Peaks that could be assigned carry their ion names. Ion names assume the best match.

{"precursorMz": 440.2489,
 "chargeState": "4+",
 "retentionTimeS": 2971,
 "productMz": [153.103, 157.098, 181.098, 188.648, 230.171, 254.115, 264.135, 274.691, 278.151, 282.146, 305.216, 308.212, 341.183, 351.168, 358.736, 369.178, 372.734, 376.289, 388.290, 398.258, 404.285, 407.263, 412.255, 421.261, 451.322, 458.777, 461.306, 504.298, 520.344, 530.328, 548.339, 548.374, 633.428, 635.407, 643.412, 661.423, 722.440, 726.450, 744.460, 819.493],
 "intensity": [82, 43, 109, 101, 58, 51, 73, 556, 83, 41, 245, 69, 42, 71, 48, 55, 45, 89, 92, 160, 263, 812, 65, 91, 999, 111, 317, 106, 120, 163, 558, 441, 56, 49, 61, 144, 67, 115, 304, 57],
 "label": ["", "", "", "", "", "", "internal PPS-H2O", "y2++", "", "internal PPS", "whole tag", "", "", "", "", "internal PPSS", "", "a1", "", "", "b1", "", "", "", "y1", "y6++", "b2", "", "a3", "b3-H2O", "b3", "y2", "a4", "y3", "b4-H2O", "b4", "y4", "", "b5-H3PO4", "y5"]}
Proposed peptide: [+304.2071]-VGSLT[+79.9663]PPSSPK[+304.2071]
Probability correct: 0.99
Elemental formula: C63[13C]14H131N14[15N]4O25P | Precursor mass error: +2.5 ppm | Share of listed intensity explained: 68% | Backbone bonds with an ion: 10 of 10 | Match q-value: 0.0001 | Protein: AP2-associated protein kinase 1 (Aak1, Q3UHJ0) | Position in protein: 614-624 | Residues whose order the peaks leave open: none

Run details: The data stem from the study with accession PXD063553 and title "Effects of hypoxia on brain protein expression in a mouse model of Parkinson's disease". The sample was taken from Mus musculus. Substantia nigra lysed in urea/SDS EPPS buffer, reduced, alkylated, SP3 cleanup, Lys-C/trypsin digestion, TMTpro labelling and pooling; Fe-NTA phosphopeptide enrichment, flow-through for total proteome with basic reversed-phase fractionation; Orbitrap Fusion Lumos/Eclipse LC-MS/MS. Conditions of this sample: strain: C57BL/6J; material: substantia nigra; extract: phosphopeptide enrichment (Fe-NTA); method: TMTpro multiplex, Orbitrap LC-MS/MS; mixed conditions: alpha-synuclein monomer or preformed fibril injection, normoxia (21% oxygen) or hypoxia (11% oxygen). Proteolysis was carried out with trypsin. The peptide ions were fragmented by HCD.